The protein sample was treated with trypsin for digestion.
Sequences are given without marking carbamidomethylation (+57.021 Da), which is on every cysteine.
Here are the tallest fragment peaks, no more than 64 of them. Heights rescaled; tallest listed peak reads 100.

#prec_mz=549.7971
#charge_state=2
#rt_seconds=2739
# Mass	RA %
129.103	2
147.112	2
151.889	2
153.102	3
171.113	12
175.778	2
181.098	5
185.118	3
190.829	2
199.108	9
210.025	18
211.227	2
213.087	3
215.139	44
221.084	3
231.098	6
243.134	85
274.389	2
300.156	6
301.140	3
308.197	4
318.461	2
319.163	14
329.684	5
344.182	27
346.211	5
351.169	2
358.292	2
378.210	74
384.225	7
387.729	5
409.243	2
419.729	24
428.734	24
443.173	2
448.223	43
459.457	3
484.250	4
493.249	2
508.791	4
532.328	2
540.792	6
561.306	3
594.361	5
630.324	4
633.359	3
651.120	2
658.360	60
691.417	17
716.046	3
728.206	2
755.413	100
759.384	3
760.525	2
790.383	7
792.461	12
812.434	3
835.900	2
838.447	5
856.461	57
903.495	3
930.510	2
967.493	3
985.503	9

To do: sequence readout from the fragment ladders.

Precursor m/z = 549.7971, charge = 2+, neutral mass = 1097.580 Da.

For the y series, read from the C-terminus and start from water plus a proton (19.018):
y1 147.112: +128.094 = K
y3 351.169: +204.057 = tentatively G + M(+15.99), order unknown
y4 448.223: +97.054 = P
y5 561.306: +113.083 = L/I
y6 658.360: +97.054 = P
y7 755.413: +97.053 = P
y8 856.461: +101.048 = T
y9 985.503: +129.042 = E
What is left from the last y ion to MH+: 113.08 = L/I

b series, reading in from the N-terminus, initial value a proton (1.007):
b2 243.134: +242.127 = tentatively E + L/I, or K + N, order unknown
b3 344.182: +101.048 = T

Combined: LETPPLP{204.057}K. These steps give only the mass of each gap. Mass does not tell L from I, so L stands for either.

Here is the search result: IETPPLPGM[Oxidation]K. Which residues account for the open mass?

204.057 = GM[Oxidation] (calculated 204.057)
Total: 1097.579 Da calculated, 1097.580 Da from the precursor.

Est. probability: 0.99
Interpreted peaks: 147.112 is y1 | 351.169 is y3 | 448.223 is y4 | 561.306 is y5 | 658.360 is y6 | 329.684 is y6 2+ | 755.413 is y7 | 378.210 is y7 2+ | 856.461 is y8 | 428.734 is y8 2+ | 985.503 is y9 | 243.134 is b2 | 344.182 is b3 | 129.103 is y1-H2O | 384.225 is y4-CH4SO | 594.361 is y6-CH4SO | 691.417 is y7-CH4SO | 346.211 is y7-CH4SO 2+ | 792.461 is y8-CH4SO | 838.447 is y8-H2O | 419.729 is y8-H2O 2+ | 967.493 is y9-H2O | 484.250 is y9-H2O 2+ | 633.359 is b6-H2O | 215.139 is a2 | 540.792 is precursor-H2O 2+ | 171.113 is TP-CO internal | 181.098 is TP-H2O internal | 199.108 is TP internal | 213.087 is ET-H2O internal | 231.098 is ET internal | 308.197 is PPL internal | 409.243 is TPPL internal